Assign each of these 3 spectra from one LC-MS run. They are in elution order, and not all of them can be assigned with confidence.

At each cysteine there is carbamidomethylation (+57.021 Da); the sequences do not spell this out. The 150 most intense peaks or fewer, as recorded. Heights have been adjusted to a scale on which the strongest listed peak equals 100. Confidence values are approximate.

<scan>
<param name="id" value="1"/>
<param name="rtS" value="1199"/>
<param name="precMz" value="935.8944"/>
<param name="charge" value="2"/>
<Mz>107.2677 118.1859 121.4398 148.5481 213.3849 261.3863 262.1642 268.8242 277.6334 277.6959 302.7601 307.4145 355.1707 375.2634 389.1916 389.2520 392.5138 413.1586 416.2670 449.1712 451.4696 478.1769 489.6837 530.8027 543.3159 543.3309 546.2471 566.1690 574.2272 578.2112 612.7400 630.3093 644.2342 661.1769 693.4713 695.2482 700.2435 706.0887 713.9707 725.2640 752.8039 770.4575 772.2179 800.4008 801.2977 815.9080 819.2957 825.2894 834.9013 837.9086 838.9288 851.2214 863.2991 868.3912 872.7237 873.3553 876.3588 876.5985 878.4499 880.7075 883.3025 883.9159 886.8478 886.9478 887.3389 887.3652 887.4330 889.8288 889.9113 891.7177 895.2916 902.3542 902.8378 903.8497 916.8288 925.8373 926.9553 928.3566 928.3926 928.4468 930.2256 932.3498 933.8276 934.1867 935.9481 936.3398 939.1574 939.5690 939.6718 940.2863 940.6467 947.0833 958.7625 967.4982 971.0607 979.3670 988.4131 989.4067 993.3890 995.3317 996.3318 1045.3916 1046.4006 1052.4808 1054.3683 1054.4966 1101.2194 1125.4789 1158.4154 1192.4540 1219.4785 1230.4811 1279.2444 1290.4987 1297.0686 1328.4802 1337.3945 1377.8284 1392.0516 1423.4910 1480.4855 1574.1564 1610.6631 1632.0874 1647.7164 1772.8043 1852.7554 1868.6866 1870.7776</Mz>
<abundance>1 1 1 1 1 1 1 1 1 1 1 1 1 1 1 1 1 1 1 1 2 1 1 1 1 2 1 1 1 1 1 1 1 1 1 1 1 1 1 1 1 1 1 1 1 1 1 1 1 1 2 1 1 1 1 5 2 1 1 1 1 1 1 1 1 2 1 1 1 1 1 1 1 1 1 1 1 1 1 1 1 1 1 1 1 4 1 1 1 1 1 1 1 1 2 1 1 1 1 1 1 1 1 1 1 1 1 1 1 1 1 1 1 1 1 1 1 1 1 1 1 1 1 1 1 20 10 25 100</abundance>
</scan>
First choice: none found

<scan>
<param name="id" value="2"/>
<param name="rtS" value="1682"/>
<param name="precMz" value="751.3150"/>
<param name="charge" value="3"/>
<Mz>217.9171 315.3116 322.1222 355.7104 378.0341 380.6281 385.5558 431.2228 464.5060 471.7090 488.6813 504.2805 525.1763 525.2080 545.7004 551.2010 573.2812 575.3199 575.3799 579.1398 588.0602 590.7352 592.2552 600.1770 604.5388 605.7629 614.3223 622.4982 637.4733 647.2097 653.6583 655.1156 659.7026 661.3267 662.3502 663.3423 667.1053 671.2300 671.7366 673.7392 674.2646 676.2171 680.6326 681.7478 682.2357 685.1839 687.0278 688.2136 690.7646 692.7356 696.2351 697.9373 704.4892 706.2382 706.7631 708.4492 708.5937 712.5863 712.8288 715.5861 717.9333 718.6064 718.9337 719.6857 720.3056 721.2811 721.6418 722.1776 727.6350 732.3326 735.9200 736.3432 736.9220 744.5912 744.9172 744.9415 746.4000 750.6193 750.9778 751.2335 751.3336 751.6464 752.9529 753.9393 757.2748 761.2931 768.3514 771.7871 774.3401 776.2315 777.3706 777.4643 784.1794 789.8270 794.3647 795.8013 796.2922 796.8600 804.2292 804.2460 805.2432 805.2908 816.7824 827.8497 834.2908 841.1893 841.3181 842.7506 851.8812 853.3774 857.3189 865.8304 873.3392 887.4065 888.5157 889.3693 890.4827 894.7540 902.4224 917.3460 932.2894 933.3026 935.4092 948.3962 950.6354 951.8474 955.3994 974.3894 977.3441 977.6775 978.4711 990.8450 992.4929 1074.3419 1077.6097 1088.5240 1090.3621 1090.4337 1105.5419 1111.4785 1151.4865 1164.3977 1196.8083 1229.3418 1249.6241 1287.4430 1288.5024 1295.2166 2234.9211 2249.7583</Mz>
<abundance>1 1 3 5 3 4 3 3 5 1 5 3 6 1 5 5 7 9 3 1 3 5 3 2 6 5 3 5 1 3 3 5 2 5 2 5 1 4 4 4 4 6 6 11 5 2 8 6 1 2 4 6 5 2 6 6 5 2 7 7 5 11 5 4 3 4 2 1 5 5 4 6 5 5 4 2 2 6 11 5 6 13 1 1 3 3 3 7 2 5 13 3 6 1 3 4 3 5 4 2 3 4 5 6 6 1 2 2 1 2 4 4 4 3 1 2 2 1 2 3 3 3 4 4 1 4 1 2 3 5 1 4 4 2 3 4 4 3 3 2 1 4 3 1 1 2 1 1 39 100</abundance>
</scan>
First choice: RY[+79.9663]EDCQASGNTLDSALESR (0.90)
Annotated peaks:
| m/z | ion |
|---|---|
| 504.28 | y4 |
| 575.32 | y5 |
| 662.35 | y6 |
| 777.37 | y7 |
| 1105.54 | y10 |
| 1249.62 | y12 |
| 804.23 | b5 |
| 932.29 | b6 |
| 1090.36 | b8 |
| 681.75 | b11++ |
| 795.80 | b13++ |
| 1088.52 | y10-NH3 |
| 573.28 | y11-NH3++ |
| 853.38 | y16-H2O++ |
| 865.83 | b15-H2O++ |

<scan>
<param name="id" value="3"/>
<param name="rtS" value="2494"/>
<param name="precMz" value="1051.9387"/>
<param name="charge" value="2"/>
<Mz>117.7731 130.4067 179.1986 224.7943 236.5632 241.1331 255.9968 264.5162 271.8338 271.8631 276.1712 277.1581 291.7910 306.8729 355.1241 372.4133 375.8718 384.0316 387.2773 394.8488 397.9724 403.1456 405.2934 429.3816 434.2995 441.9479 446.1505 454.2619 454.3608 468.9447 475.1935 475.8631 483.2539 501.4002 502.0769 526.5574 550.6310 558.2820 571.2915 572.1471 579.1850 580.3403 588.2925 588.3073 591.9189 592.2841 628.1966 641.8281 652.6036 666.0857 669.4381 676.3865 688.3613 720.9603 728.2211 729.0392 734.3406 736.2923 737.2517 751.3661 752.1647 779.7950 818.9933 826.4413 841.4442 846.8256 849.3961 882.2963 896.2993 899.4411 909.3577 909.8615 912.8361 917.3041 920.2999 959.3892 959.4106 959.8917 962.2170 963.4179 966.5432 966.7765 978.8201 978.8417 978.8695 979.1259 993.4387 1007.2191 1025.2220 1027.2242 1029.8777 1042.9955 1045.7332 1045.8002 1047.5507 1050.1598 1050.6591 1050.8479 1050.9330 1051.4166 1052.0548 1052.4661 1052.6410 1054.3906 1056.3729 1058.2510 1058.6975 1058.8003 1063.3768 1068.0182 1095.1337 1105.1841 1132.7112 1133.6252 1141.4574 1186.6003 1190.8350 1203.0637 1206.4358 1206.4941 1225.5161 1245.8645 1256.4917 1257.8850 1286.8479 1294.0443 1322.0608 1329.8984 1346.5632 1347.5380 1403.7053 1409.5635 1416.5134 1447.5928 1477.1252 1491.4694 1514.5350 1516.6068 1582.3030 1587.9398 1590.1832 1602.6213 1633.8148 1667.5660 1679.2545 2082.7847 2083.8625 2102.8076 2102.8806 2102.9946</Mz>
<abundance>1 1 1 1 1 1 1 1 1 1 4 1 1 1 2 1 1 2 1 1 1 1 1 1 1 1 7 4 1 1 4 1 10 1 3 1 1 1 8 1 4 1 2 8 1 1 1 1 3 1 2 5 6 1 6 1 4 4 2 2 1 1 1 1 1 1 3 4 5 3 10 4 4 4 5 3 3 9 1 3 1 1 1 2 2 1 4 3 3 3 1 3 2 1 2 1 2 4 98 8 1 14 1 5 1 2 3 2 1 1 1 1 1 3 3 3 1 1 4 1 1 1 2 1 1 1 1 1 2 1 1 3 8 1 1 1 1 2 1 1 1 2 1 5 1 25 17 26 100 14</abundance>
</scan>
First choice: SVVSQSVCDY[+79.9663]FFEAQEK (0.90)
Annotated peaks:
| m/z | ion |
|---|---|
| 751.37 | y6 |
| 1141.46 | y8 |
| 1256.49 | y9 |
| 1416.51 | y10 |
| 1602.62 | y12 |
| 909.36 | y14++ |
| 588.29 | b6 |
| 734.34 | y6-NH3 |
| 483.25 | b5-H2O |
| 2102.88 | precursor |
| 909.86 | y14++ isotope |

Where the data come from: The sample material stems from Homo sapiens. Sample details: strain: HEK293T; material: cell lysate; extract: TiO2 phosphopeptide enrichment. The proteins underwent trypsin digestion.